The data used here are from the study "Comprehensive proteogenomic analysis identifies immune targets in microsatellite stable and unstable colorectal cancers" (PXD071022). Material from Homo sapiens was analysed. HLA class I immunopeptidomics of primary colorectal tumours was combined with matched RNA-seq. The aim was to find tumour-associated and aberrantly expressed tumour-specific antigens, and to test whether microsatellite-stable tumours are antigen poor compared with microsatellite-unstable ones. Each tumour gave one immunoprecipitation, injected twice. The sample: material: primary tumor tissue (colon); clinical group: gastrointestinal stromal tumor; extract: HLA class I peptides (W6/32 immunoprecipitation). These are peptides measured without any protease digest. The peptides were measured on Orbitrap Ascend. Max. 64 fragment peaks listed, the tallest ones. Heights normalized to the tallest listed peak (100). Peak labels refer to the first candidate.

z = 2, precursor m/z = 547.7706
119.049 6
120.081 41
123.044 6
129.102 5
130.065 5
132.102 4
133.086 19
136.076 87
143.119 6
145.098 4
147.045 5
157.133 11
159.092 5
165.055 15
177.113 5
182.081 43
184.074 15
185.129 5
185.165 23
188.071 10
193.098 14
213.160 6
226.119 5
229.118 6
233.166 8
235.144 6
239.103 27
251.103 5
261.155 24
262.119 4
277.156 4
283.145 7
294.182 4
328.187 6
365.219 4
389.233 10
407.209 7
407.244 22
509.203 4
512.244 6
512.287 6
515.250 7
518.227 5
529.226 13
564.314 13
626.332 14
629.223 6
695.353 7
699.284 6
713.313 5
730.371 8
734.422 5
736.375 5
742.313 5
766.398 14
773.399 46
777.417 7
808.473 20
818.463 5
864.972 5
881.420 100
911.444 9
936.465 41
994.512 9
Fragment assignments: 120.081 [imm F], 129.102 [y1-H2O], 136.076 [imm Y], 277.156 [y2-NH3], 294.182 [y2], 365.219 [y3], 512.287 [y4], 626.332 [y5], 773.399 [y6], 936.465 [y7]
Putative peptide: SAYFNFAFK (prob. 0.99)
Elemental formula: C55H71N11O13
Error: +3.1 ppm
Explained intensity: 29%
Protein match: Mast/stem cell growth factor receptor Kit (KIT, P10721)
Residues: 501-509
Organism: Homo sapiens
Measured neutral mass: 1093.527 Da